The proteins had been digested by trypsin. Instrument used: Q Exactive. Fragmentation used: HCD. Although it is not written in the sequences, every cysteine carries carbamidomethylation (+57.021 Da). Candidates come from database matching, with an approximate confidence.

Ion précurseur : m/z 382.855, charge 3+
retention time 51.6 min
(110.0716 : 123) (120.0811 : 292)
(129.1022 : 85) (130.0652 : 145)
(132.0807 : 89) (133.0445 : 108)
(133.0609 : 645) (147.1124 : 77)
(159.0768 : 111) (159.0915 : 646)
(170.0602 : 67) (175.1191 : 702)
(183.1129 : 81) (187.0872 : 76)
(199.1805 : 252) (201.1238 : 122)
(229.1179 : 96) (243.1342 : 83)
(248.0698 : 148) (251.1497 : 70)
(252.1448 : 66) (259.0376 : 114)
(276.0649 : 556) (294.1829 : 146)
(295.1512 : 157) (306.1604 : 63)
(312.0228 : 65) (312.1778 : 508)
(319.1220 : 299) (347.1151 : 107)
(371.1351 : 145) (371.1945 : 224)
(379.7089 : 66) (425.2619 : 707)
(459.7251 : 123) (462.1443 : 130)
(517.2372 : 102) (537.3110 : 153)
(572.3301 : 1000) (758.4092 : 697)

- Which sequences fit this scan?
  IDCWFLHR, probability 0.99

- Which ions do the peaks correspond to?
  572.33	y4
425.26	y3
175.12	y1
758.41	y5
159.09	imm(W)
276.06	DC internal
312.18	y2
319.12	CW-CO internal
120.08	imm(F)
371.19	y5-NH3²⁺
295.15	y2-NH3
248.07	DC-CO internal
371.14	b3-H2O
462.14	DCW internal
459.73	y6²⁺
110.07	imm(H)
201.12	a2
133.04	imm(C(cam))
347.12	CW internal
517.24	y7²⁺
229.12	b2
251.15	LH internal
379.71	y5²⁺

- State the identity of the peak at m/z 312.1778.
  The ion y2 gives the peak at m/z 312.1778; it corresponds to the last 2 residues (HR), charge 1+.

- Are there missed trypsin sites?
  There are none.

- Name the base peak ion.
  The peak at m/z 572.3301 is y4: the last 4 residues (FLHR), charge 1+.

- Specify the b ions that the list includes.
  b2.